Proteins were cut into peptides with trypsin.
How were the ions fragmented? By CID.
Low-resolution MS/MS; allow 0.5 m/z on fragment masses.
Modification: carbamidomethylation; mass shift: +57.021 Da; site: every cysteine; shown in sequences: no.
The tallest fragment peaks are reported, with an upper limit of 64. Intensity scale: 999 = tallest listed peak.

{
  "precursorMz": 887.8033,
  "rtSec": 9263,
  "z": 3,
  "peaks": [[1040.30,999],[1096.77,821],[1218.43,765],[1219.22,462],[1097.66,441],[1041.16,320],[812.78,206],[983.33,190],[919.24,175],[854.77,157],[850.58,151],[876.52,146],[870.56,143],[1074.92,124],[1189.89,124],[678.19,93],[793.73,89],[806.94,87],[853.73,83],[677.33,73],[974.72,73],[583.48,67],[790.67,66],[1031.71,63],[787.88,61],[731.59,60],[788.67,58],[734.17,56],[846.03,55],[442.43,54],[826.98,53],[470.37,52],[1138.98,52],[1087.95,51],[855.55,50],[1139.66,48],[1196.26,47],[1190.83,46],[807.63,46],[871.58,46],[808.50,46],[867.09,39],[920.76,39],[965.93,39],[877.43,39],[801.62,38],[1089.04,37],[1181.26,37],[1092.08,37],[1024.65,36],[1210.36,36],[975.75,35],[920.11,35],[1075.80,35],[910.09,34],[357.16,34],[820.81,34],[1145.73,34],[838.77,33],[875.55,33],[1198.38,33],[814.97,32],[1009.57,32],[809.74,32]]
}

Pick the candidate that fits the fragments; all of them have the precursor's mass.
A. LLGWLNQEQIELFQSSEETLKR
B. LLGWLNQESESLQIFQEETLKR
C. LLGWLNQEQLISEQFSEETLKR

Option C.

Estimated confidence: 0.99
Peak annotations:
- b4, 470.37
- b5, 583.48
- y11^2, 677.33
- y19^3, 793.73
- y20^3, 812.78
- b14^2, 826.98
- y21^3, 850.58
- y14^2, 854.77
- y15^2, 919.24
- y16^2, 983.33
- y8, 1009.57
- y17^2, 1040.30
- y18^2, 1096.77
- y19^2, 1189.89
- y20^2, 1218.43